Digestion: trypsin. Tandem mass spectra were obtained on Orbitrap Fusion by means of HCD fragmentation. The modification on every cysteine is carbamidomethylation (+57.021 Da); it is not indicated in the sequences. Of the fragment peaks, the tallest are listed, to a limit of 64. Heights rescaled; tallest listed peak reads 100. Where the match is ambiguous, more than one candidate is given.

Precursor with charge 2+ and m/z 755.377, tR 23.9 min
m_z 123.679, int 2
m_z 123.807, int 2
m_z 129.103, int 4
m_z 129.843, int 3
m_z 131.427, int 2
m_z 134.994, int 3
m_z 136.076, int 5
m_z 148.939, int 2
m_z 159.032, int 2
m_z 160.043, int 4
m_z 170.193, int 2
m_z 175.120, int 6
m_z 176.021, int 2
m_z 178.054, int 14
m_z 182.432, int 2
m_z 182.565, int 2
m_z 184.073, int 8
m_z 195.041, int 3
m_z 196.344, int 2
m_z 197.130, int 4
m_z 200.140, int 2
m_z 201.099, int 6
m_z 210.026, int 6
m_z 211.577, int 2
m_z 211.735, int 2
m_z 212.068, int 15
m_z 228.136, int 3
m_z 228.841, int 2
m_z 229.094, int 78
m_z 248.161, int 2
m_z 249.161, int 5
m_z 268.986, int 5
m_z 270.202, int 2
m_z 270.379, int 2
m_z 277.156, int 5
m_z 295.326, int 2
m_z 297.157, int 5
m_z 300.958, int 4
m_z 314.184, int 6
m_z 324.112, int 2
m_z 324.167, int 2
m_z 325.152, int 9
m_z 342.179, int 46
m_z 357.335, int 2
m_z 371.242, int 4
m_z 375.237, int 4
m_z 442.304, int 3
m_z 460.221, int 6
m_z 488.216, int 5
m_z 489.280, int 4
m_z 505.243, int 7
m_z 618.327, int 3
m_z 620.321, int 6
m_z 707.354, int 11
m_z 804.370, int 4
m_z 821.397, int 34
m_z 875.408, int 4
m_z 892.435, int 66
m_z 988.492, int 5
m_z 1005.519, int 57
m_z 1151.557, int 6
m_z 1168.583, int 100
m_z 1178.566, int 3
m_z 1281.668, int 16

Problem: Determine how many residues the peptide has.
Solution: 13 residues in total.

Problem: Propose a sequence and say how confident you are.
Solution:
#1 NNIYLANSMNSLR [very strong, 99%]

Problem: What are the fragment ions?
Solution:
* 136.076 = imm. Y
* 175.120 = y1
* 200.140 = internal-NI-CO
* 201.099 = a2
* 212.068 = b2-NH3
* 228.136 = internal-NI
* 229.094 = b2
* 249.161 = internal-IY-CO
* 277.156 = internal-IY
* 314.184 = a3
* 324.167 = b3-H2O
* 325.152 = b3-NH3
* 342.179 = b3
* 375.237 = y3
* 488.216 = b4-NH3
* 489.280 = y4
* 505.243 = b4
* 618.327 = b5
* 620.321 = y5
* 707.354 = y6
* 804.370 = y7-NH3
* 821.397 = y7
* 875.408 = y8-NH3
* 892.435 = y8
* 988.492 = y9-NH3
* 1005.519 = y9
* 1151.557 = y10-NH3
* 1168.583 = y10
* 1281.668 = y11

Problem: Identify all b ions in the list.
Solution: b2, b3, b4 and b5.